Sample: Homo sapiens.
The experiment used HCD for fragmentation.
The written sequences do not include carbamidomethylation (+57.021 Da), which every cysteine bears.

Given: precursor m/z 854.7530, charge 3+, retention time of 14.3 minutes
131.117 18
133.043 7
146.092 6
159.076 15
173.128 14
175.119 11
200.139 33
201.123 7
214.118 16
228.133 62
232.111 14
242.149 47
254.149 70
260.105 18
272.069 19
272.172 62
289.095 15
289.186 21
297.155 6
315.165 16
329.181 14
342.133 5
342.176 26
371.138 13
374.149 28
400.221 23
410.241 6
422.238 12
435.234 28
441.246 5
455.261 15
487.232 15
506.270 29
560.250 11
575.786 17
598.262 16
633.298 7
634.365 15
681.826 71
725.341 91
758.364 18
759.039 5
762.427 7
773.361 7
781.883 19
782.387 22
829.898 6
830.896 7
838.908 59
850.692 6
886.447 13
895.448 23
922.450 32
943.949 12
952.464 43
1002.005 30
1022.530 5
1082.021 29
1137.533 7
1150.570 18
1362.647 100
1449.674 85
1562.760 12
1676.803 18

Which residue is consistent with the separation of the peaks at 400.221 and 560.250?
The gap equals 160.029 and corresponds to cysteine (C) with carbamidomethylation, which has a residue mass of 160.031.

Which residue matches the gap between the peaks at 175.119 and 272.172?
Measured gap 97.053 versus residue mass 97.053: a match to proline (P).

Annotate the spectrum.
1362.65: y11, 725.34: y12^2+, 1449.67: y12, 681.83: y11^2+, 254.15: b3-18, 228.13: internal NI, 272.17: y2, 838.91: y14^2+, 242.15: internal LQ, 952.46: y16^2+, 200.14: internal KA, 922.45: y7, 1002.01: y17^2+, 1082.02: y18^2+, 506.27: y4, 374.15: internal CVN, 435.23: y3, 342.18: internal NIN, 400.22: b4, 895.45: y15^2+, 782.39: y13^2+ 13C, 781.88: y13^2+, 1150.57: y9, 260.11: internal CV, 1676.80: y14, 575.79: y9^2+, 315.17: internal NIS, 214.12: internal VN, 289.10: internal QC, 455.26: internal NINI, 634.37: y5, 487.23: internal CVNI, 159.08: b2, 329.18: internal SLQ, 232.11: internal CV-28, 173.13: internal SL-28, 886.45: b8, 1562.76: y13, 943.95: y16-17^2+, 560.25: b5, 175.12: y1, 773.36: b7, 133.04: imm(C(cam)), 1137.53: b20-17^2+, 201.12: internal SL, 633.30: y10^2+, 762.43: y6, 829.90: y14-18^2+, 297.16: internal NIS-18, 441.25: internal VNIN

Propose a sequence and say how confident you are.
ASLQCVNINISPDEVCQKAYPR, confident, 99%

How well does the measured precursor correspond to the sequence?
The expected m/z is 854.7528, making the error +0.2 ppm.